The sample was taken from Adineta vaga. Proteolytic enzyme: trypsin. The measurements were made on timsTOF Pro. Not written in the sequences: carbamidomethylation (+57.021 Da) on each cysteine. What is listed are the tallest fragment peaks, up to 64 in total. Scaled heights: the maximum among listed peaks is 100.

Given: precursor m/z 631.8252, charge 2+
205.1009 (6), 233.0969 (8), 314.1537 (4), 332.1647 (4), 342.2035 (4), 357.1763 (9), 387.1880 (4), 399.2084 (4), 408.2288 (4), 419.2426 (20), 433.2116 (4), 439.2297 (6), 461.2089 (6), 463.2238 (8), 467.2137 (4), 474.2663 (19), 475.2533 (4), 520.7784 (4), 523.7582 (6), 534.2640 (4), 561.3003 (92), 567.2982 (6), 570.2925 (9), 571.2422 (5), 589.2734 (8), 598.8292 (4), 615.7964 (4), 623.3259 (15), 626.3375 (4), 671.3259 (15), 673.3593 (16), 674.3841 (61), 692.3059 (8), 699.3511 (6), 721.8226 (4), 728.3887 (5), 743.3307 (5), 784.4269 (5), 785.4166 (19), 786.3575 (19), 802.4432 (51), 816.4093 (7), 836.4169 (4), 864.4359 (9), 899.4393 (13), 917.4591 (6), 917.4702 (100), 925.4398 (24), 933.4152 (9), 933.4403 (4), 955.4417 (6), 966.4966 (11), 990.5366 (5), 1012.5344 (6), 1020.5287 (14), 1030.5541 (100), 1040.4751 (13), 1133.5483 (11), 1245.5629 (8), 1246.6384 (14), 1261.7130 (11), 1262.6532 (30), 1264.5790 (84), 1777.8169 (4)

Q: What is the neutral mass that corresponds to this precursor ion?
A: 1261.636 Da, found by subtracting 1.00728 from the m/z and multiplying the difference by 2.

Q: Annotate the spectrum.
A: 917.4702 y8 | 1030.5541 y9 | 561.3003 y5 | 674.3841 y6 | 802.4432 y7 | 474.2663 y4 | 785.4166 y7-NH3 | 357.1763 int(LDQ) | 233.0969 b2 | 205.1009 a2 | 461.2089 b4 | 784.4269 y7-H2O | 387.1880 int(SGLE) | 433.2116 a4

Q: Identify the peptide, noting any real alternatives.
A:
  TMLDQISGLER (prob. 0.99)